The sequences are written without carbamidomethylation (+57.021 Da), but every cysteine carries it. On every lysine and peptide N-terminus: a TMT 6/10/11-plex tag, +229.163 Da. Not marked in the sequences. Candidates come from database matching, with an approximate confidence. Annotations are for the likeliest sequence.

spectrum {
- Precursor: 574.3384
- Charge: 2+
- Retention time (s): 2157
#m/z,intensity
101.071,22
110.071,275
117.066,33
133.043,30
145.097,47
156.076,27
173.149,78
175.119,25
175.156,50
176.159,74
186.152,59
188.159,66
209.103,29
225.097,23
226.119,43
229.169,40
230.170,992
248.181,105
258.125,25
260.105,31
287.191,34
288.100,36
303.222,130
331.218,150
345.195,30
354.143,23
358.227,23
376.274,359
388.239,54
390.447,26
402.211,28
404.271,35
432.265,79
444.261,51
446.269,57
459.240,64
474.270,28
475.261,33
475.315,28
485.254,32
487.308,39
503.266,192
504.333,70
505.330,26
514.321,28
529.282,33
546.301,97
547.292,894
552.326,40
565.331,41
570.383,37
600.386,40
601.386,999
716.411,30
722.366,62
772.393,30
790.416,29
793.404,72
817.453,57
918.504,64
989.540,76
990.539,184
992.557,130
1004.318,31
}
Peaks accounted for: int. PAG (226.119), whole tag (230.170), a1 (303.222), b1 (331.218), y1 (376.274), y3-NH3 (487.308), y3 (504.333), b3-H2O (529.282), b3 (547.292), precursor-H2O++ (565.331), y4 (601.386), b6 (772.393), y6 (817.453)
Peptide: TSEPAGK - 75%; or another sequence or form - 25%
Precursor neutral mass: 1146.662 Da

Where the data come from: Organism of origin: Bos taurus. Experimental condition: strain: Holstein; material: blood plasma. The protease here was trypsin. MS/MS acquired on Q Exactive Plus.